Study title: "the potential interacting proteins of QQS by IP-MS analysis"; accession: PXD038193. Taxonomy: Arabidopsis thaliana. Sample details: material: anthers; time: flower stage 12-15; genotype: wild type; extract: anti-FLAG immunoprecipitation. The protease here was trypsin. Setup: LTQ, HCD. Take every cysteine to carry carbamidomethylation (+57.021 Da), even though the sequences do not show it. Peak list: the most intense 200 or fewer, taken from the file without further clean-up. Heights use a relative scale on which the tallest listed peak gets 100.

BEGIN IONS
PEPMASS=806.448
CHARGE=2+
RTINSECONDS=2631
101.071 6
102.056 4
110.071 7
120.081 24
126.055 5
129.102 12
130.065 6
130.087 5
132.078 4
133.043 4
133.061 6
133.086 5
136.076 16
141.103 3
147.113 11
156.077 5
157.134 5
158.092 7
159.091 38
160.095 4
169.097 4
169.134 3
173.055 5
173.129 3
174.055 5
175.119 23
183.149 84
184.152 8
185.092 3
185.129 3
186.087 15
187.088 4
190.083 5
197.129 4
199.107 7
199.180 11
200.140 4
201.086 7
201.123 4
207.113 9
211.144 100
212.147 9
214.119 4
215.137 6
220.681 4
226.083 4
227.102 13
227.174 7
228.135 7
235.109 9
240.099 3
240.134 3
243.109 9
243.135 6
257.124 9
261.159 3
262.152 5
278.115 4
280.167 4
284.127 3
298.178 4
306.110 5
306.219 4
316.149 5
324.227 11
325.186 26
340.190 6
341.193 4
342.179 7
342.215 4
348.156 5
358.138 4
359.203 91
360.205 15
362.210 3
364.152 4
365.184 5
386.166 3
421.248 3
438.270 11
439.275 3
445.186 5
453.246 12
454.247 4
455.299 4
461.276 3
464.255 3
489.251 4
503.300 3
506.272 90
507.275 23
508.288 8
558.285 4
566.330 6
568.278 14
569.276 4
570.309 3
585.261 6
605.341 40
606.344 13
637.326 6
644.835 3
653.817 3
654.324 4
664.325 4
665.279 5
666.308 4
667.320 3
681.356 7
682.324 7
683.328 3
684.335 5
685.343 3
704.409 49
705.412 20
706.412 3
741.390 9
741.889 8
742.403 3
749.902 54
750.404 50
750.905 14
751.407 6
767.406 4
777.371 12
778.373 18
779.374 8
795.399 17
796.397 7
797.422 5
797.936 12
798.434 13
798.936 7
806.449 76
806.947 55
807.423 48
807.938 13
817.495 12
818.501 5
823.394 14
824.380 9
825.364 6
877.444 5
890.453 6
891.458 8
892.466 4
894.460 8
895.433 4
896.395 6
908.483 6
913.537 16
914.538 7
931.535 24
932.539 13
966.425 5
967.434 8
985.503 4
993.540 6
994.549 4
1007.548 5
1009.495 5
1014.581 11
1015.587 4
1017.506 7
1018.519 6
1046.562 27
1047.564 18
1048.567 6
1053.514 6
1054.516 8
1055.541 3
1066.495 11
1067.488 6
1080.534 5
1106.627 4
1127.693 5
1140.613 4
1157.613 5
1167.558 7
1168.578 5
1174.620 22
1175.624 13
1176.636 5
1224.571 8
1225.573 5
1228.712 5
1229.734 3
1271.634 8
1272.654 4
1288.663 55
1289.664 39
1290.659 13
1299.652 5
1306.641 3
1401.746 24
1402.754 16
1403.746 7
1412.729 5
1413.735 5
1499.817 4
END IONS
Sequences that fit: {"IPINQDNIVVFPSR": "almost certain"}
Modifications: none
Bond coverage: 13 of 13
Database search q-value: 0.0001
Observed mass: 1610.881 Da
Annotation: 101.071 -> immonium Q; 120.081 -> immonium F; 158.092 -> y1-17; 175.119 -> y1; 183.149 -> a2; 184.152 -> a2 iso1; 185.092 -> internal PS; 200.140 -> internal IN-28; 211.144 -> b2; 212.147 -> b2 iso1; 228.135 -> internal IN; 243.109 -> internal NQ; 262.152 -> y2; 306.219 -> b3-18; 324.227 -> b3; 325.186 -> internal PIN; 341.193 -> y3-18; 342.179 -> y3-17; 358.138 -> internal NQD; 359.203 -> y3; 360.205 -> y3 iso1; 421.248 -> b4-17; 438.270 -> b4; 439.275 -> b4 iso1; 453.246 -> internal PINQ; 454.247 -> internal PINQ iso1; 506.272 -> y4; 507.275 -> y4 iso1; 566.330 -> b5; 605.341 -> y5; 606.344 -> y5 iso1; 644.835 -> y11^2; 664.325 -> b6-17; 681.356 -> b6; 704.409 -> y6; 705.412 -> y6 iso1; 706.412 -> y6 iso2; 741.390 -> y13-17^2; 741.889 -> y13-17^2 iso1; 749.902 -> y13^2; 750.404 -> y13^2 iso1; 750.905 -> y13^2 iso2; 751.407 -> y13^2 iso3; 767.406 -> a7; 778.373 -> b7-17; 779.374 -> b7-17 iso1; 795.399 -> b7; 796.397 -> b7 iso1; 797.936 -> prec-17^2; 798.434 -> prec-17^2 iso1; 798.936 -> prec-17^2 iso2; 806.449 -> prec^2; 806.947 -> prec^2 iso1; 817.495 -> y7; 818.501 -> y7 iso1; 891.458 -> b8-17; 892.466 -> b8-17 iso1; 908.483 -> b8; 931.535 -> y8; 932.539 -> y8 iso1; 1007.548 -> b9; 1046.562 -> y9; 1047.564 -> y9 iso1; 1048.567 -> y9 iso2; 1106.627 -> b10; 1174.620 -> y10; 1175.624 -> y10 iso1; 1176.636 -> y10 iso2; 1271.634 -> y11-17; 1288.663 -> y11; 1289.664 -> y11 iso1; 1290.659 -> y11 iso2; 1401.746 -> y12; 1402.754 -> y12 iso1; 1403.746 -> y12 iso2